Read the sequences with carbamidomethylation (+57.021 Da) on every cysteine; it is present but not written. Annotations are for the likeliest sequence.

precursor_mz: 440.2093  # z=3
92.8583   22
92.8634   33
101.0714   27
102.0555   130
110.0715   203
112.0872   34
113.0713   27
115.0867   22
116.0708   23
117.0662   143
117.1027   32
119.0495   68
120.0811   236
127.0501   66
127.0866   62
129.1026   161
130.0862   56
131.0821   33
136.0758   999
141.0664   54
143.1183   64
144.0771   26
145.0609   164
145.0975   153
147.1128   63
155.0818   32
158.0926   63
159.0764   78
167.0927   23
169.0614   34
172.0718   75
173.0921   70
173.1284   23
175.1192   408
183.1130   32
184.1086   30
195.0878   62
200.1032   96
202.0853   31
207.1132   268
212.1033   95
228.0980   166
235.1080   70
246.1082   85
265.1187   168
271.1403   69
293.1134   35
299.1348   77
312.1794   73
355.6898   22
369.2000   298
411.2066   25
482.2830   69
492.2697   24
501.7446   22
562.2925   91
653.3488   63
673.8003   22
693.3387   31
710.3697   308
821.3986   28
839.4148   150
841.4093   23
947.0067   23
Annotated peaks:
175.12: y1 +R
312.18: y2 +H
369.20: y3 +G
482.28: y4 +L
653.35: y6 +GN
710.37: y7 +G
355.69: y7²⁺
839.41: y8 +E
501.74: y9²⁺ +Y
145.06: b2 +SG
246.11: b3 +T
158.09: y1-NH3
693.34: y7-NH3
821.40: y8-H2O
411.21: y8-H2O²⁺
127.05: b2-H2O
228.10: b3-H2O
299.13: b4-H2O
117.07: a2
131.08: internal-GT-CO
141.07: internal-GT-H2O
144.08: internal-GN-CO
145.10: internal-TA-CO
155.08: internal-TA-H2O
159.08: internal-GT
167.09: internal-GH-CO
172.07: internal-GN
173.09: internal-TA
195.09: internal-GH
207.11: internal-AY-CO
235.11: internal-AY
265.12: internal-YE-CO
293.11: internal-YE
102.06: Imm-E
110.07: Imm-H
112.09: Imm-R-NH3
136.08: Imm-Y
Candidate: SGTAYEGGNLGHR
Confidence: very strong, 99%
Modified residues: none | Calculated monoisotopic mass: 1317.6062 Da | Cleavages seen: 10 of 12 | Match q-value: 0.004 | Termini: one end was not made by the enzyme | Stretches of unproven order: S1-G2, G8-N9

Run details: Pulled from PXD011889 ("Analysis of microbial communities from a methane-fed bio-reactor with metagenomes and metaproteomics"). Conditions of this sample: organism: bioreactor microbial community (Methylocystis, Pseudoxanthomonas, Meiothermus); treatment: methane with selenate as electron acceptor. The digestion used trypsin. Acquired on Q Exactive Plus with HCD.